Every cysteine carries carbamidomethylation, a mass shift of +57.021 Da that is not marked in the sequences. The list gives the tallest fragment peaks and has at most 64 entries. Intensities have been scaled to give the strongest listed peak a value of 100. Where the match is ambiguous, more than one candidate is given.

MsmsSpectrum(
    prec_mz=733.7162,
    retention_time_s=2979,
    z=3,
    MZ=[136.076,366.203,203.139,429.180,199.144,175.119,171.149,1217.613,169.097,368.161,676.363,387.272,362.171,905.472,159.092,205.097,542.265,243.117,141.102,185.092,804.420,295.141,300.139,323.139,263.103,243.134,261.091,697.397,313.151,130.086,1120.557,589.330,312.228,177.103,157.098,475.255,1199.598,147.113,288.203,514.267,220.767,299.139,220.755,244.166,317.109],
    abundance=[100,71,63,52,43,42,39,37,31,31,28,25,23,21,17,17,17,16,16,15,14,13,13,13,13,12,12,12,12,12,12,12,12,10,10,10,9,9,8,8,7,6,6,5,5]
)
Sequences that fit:
1. VVLEPAMEIPSQTQSSDVIR [0.99]
Mods: none | Chemical formula: C94H159N25O33S | Intensity explained: 43% | Source protein: Transcobalamin-2 (TCN2, A0A9L0TR27) | Measured neutral mass: 2198.127 Da | Stretches of unproven order: E4-I9, S11-Q12, S16-D17
Explained peaks: 429.180 internal-EPAM, 199.144 b2, 175.119 y1, 171.149 a2, 1217.613 y11, 676.363 y6, 387.272 y3, 905.472 y8, 542.265 internal-PAMEI, 804.420 y7, 295.141 internal-PSQ-H2O, 300.139 internal-PAM, 313.151 internal-PSQ, 1120.557 y10, 589.330 y5, 312.228 b3, 1199.598 y11-H2O, 288.203 y2

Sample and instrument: The sample is from Equus caballus. Experimental condition: material: synovial fluid; health: osteochondrosis; extract: ProteoMiner low-abundance protein enrichment, on-bead tryptic digest. The digestion used trypsin. Note that the instrument was Q Exactive.